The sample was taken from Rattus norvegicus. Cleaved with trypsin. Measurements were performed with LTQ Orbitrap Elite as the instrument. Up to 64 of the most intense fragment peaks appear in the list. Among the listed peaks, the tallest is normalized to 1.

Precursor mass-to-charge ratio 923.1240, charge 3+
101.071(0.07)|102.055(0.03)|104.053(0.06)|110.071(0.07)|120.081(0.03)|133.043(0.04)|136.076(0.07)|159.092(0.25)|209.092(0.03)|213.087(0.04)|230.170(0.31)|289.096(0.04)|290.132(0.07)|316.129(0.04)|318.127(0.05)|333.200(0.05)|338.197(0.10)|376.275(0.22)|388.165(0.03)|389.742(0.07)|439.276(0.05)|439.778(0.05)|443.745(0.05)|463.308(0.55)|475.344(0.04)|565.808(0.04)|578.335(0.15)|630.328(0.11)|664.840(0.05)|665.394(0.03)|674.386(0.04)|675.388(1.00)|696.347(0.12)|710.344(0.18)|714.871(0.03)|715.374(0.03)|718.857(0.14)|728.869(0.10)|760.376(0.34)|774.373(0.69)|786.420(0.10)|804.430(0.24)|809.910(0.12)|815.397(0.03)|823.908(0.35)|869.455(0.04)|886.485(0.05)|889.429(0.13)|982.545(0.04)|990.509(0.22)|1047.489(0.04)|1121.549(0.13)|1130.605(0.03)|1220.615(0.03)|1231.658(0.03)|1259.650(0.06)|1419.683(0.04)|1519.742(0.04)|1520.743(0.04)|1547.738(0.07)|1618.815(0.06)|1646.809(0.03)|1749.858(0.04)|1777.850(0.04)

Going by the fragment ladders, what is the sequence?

Precursor record: m/z 923.1240 | charge 3+ | neutral mass 2766.350 Da.

From a start of water plus a proton (19.018), the y ions read from the C-terminal end:
y1 376.275: +357.257 = K(+229.16)
y2 463.308: +87.033 = S
y3 578.335: +115.027 = D
y4 675.388: +97.053 = P
y5 804.430: +129.042 = E
y6 990.509: +186.079 = W
y7 1121.549: +131.040 = M
y8 1220.615: +99.066 = V
From the final y ion to the whole peptide (MH+): 1546.74 = unidentified residues

Beginning at a proton (1.007), read the b ions from the N-terminus:
b(n) 886.485: +885.478 = unidentified residues
b(n) 1130.605: +244.120 = maybe F + P, or L/I + M; order not shown
b(n) 1259.650: +129.045 = E
b(n) 1419.683: +160.033 = C(+57.02)
b(n) 1547.738: +128.055 = Q
b(n) 1646.809: +99.071 = V
b(n) 1777.850: +131.041 = M

So far the sequence reads <gap 885.478><gap 244.120>EC[Carbamidomethyl]QVMWEPDSK[TMT6plex], with masses in place of the unread parts.

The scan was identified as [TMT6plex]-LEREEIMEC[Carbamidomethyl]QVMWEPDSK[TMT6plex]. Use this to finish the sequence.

The gap of 885.478 is [TMT6plex]-LEREE, calculated 885.476.
The gap of 244.120 is IM, calculated 244.125.
Its calculated mass is 2766.343 Da, and the precursor gives 2766.350.

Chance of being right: 99%
Fragment annotation: 675.388: y4; 774.373: b10^2; 463.308: y2; 823.908: b11^2; 230.170: cleaved tag; 159.092: imm W; 804.430: y5; 990.509: y6; 376.275: y1; 710.344: b9^2; 578.335: y3; 1121.549: y7; 889.429: b12^2; 630.328: b8^2; 786.420: y5-H2O; 338.197: y4^2; 101.071: imm Q; 290.132: int. MW-CO; 1547.738: b10; 1259.650: b8; 1618.815: a11; 104.053: imm M; 318.127: int. MW; 443.745: b5^2; 886.485: b5; 1520.743: a10 isotope; 1519.742: a10; 1419.683: b9; 1749.858: a12; 982.545: b6-NH3; 316.129: int. WE; 869.455: b5-NH3; 133.043: imm C(cam); 289.096: int. C[Carbamidomethyl]Q; 1777.850: b12; 565.808: b7^2; 213.087: int. PD; 102.055: imm E; 1130.605: b7; 1646.809: b11; 1220.615: y8; 388.165: int. C[Carbamidomethyl]QV; 1231.658: a8; 815.397: b11-NH3^2